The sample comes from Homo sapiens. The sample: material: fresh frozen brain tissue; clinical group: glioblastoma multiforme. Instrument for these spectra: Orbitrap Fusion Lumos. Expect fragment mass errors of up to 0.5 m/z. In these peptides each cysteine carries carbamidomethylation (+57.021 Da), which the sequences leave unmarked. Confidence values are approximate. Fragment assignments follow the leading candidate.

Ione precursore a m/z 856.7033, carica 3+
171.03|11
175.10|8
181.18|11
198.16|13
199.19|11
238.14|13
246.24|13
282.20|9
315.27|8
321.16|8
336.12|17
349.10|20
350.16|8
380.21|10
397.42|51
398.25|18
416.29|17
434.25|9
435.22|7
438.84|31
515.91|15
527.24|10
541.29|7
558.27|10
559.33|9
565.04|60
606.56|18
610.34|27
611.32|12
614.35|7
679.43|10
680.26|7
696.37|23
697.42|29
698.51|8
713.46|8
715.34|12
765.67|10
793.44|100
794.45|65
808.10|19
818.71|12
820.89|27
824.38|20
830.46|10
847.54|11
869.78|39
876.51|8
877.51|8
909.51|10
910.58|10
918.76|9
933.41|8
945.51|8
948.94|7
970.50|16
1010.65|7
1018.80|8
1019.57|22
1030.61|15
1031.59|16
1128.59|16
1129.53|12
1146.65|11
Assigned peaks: 696.37 y6, 793.44 y7 +P, 397.42 y7^2, 1031.59 y9 +GT[Phospho], 1128.59 y10 +P, 918.76 y17^2, 1019.57 y19^2 +TT, 246.24 b3 +SGT, 434.25 b5 +ST, 830.46 b9, 1146.65 b13, 679.43 y6-17, 876.51 y8-98, 438.84 y8-98^2, 1030.61 y10-98, 606.56 y11-98^2, 970.50 y19-98^2, 1010.65 y19-18^2, 315.27 b4-18, 416.29 b5-18, 614.35 b7-18, 715.34 b8-18, 565.04 b13-18^2 or y10^2, 869.78 y16^2 or y17-98^2, 824.38 prec-98^3, 794.45 y7 13C, 1129.53 y10 13C
Proposed peptide: SGTSTPTTPGSTAIT[Phospho]PGT[Phospho]PPSYSSR (90%) / SGTSTPTTPGS[Phospho]TAITPGT[Phospho]PPSYSSR (5%)
The doubt is over which residue is modified.
PTMs: phosphorylation on T15 and phosphorylation on T18
Error: +2.0 ppm
Bonds covered: 10 of 24
Source protein: Microtubule-associated protein 2 (MAP2, P11137)
Residues: 1588-1612
Organism: Homo sapiens
Measured neutral mass: 2567.088 Da